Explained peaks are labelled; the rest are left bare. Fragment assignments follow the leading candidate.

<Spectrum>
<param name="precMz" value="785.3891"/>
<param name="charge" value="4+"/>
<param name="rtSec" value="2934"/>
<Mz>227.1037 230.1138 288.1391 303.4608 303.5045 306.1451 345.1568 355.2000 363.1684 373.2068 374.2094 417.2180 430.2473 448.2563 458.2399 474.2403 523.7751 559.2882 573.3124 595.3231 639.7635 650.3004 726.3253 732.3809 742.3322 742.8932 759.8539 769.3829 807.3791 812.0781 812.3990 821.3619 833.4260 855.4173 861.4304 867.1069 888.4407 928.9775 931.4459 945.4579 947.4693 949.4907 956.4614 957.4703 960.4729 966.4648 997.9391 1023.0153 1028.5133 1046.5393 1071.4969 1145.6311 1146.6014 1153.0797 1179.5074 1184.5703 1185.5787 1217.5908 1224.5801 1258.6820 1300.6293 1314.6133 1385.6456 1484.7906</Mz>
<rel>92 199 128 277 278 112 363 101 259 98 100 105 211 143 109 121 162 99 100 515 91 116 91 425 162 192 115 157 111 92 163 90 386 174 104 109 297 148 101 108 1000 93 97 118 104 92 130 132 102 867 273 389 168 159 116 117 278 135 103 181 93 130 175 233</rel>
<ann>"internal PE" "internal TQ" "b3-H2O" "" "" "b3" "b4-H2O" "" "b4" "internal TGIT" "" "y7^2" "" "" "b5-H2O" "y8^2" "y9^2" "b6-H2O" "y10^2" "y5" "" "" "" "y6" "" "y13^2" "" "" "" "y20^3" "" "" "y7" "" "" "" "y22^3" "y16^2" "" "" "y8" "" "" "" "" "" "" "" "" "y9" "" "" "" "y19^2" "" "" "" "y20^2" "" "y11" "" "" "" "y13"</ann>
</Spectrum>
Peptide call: GFTGITQEYERPQM[Oxidation]PELVVNTHGYTVR - 0.99
Theoretical neutral mass: 3137.5240 Da
Matched intensity: 54%

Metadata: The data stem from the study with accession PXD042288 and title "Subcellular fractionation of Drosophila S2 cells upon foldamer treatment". The material is from Drosophila melanogaster. The study examines how synthetic foldamers that mimic double-stranded DNA affect the chromatin-bound proteome, with a focus on interference with the origin recognition complex. Drosophila cells were grown with 10 µM foldamer or without foldamer for 48 h, then separated into subcellular fractions for proteomic comparison. Sample conditions: material: cultured cells; medium: Schneider's Drosophila medium; time: 48 h. Digestion enzyme: trypsin. The measurements used Q Exactive HF as the mass spectrometer and HCD for fragmentation.